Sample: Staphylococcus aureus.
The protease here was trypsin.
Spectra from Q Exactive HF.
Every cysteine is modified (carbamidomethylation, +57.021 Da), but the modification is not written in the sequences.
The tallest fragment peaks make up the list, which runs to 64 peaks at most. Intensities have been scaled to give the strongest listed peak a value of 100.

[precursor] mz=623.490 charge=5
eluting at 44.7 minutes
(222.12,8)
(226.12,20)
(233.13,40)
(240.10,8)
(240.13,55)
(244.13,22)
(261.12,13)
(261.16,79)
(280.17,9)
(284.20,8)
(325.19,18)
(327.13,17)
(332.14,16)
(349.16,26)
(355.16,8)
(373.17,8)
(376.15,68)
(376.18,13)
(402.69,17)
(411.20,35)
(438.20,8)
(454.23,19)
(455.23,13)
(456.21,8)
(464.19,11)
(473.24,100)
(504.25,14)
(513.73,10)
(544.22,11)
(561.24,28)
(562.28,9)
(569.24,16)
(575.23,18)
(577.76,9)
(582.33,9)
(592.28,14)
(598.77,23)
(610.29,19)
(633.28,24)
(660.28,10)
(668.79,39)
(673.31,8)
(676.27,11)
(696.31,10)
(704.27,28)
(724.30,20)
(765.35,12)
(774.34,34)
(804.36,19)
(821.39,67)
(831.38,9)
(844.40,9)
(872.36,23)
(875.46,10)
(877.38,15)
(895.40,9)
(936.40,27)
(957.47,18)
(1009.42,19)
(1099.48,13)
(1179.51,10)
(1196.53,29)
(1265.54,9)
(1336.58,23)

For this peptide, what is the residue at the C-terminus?
The residue is lysine (K).

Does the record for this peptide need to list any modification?
No.

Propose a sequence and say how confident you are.
SDEKDEPAHQQAPNIEKPYDPNHPDNK (confidence 99%)

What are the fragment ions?
261.16 is y2, 376.18 is y3, 473.24 is y4, 610.29 is y5, 821.39 is y7, 411.20 is y7++, 1099.48 is y9, 1196.53 is y10, 598.77 is y10++, 575.23 is b5, 704.27 is b6, 872.36 is b8, 1009.42 is b9, 569.24 is b10++, 1265.54 is b11, 633.28 is b11++, 1336.58 is b12, 668.79 is b12++, 774.34 is b14++, 895.40 is b16++, 244.13 is y2-NH3, 455.23 is y4-H2O, 456.21 is y4-NH3, 592.28 is y5-H2O, 804.36 is y7-NH3, 402.69 is y7-NH3++, 1179.51 is y10-NH3, 660.28 is b12-NH3++, 233.13 is internal PY-CO, 261.12 is internal PY, 325.19 is internal PNI, 327.13 is internal DPN, 349.16 is internal PNH, 355.16 is internal DEK-H2O, 373.17 is internal DEK, 376.15 is internal PYD, 454.23 is internal PNIE, 464.19 is internal DPNH, 504.25 is internal KPYD, 561.24 is internal PNHPD, 582.33 is internal PNIEK

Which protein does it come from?
ATP-dependent zinc metalloprotease FtsH (ftsH, A0A0E7WS66), residues 671 to 697.